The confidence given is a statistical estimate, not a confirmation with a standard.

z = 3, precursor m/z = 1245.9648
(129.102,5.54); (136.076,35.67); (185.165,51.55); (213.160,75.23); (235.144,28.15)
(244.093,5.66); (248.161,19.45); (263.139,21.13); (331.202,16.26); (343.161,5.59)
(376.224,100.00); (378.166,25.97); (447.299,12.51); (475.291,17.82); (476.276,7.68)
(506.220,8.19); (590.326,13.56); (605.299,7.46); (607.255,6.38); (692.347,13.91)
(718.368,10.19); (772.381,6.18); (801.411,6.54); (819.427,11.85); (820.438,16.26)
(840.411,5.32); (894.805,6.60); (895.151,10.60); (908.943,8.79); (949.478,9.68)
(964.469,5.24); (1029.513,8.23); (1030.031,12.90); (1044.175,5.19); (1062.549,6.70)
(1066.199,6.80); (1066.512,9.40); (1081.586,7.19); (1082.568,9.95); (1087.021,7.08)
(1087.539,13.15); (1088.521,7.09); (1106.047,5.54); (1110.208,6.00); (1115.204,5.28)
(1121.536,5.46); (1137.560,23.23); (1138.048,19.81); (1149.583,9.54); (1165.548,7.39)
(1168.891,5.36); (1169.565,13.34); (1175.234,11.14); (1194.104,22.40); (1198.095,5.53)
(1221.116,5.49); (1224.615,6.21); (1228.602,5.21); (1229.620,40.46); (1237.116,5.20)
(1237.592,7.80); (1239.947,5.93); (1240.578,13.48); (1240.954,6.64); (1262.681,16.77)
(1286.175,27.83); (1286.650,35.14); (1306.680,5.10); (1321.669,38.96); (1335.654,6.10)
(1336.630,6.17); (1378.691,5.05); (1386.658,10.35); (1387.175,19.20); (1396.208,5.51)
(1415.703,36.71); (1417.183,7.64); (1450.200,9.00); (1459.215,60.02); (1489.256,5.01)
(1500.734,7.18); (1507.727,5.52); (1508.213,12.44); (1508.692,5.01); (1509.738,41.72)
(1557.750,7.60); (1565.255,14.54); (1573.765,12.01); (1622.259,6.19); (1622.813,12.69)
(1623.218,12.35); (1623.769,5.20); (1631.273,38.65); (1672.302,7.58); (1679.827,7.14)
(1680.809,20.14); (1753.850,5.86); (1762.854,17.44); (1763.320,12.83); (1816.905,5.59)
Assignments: [(248.161, "y_2 +TK"), (476.276, "y_4 +LD"), (692.347, "y_6 +SE"), (820.438, "y_7 +K"), (949.478, "y_8 +E"), (1062.549, "y_9 +L"), (1149.583, "y_10 +S"), (1262.681, "y_11 +L"), (1679.827, "y_16"), (840.411, "y_16(2+)"), (1816.905, "y_17 +H"), (908.943, "y_17(2+)"), (1029.513, "y_19(2+) +LQ"), (1087.021, "y_20(2+) +D"), (1137.560, "y_21(2+) +T"), (1194.104, "y_22(2+) +L"), (1229.620, "y_23(2+) +A"), (1286.175, "y_24(2+) +L"), (1321.669, "y_25(2+) +A"), (1387.175, "y_26(2+) +M"), (1415.703, "y_27(2+) +G"), (1459.215, "y_28(2+) +S"), (1509.738, "y_29(2+) +T"), (1573.765, "y_30(2+) +Q"), (1631.273, "y_31(2+) +D"), (1680.809, "y_32(2+) +V"), (1175.234, "y_33(3+) +Y"), (213.160, "b_2 +IV"), (376.224, "b_3 +Y"), (475.291, "b_4 +V"), (590.326, "b_5 +D"), (718.368, "b_6 +Q"), (819.427, "b_7 +T"), (1165.548, "b_11"), (1237.592, "b_24(2+)"), (129.102, "y_1-H2O"), (964.469, "y_18-NH3(2+)"), (1221.116, "y_23-NH3(2+)"), (1378.691, "y_26-NH3(2+)"), (1500.734, "y_29-H2O(2+)"), (1565.255, "y_30-NH3(2+)"), (1672.302, "y_32-NH3(2+)"), (1753.850, "y_33-NH3(2+)"), (801.411, "b_7-H2O"), (1228.602, "b_24-H2O(2+)"), (1450.200, "b_28-NH3(2+)"), (1557.750, "b_30-NH3(2+)"), (1622.259, "b_31-NH3(2+)"), (185.165, "a_2"), (1239.947, "parent-H2O(3+)"), (235.144, "int(VY-CO)"), (244.093, "int(DQ)"), (263.139, "int(VY)"), (343.161, "int(VDQ)"), (378.166, "int(YVD)"), (506.220, "int(YVDQ)"), (136.076, "immonium Y")]
Candidates:
1) IVYVDQTSGMALALTDLQHSGTGDLSLEKSELDTK, secure, 99%
Elemental formula: C160H263N41O59S | Explained intensity: 73% | Bonds covered: 25 of 34 | Source protein: Putative outer membrane protein (Celly_1932, F0RD54) | Position in protein: 166-200 | Taxon: Cellulophaga lytica | Stretches of unproven order: I1-V2, L17-Q18, S20-D24, S30-E31, L32-D33, T34-K35

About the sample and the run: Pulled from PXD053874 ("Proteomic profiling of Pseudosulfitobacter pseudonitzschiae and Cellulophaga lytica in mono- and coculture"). Species listed for the study: Cellulophaga lytica and Pseudosulfitobacter pseudonitzschiae. Sample conditions: material: cells from agar colonies; medium: RMAR agar (1.2% agar). Peptides were produced with trypsin as the protease. Spectra from Orbitrap Exploris 480, fragmentation method HCD.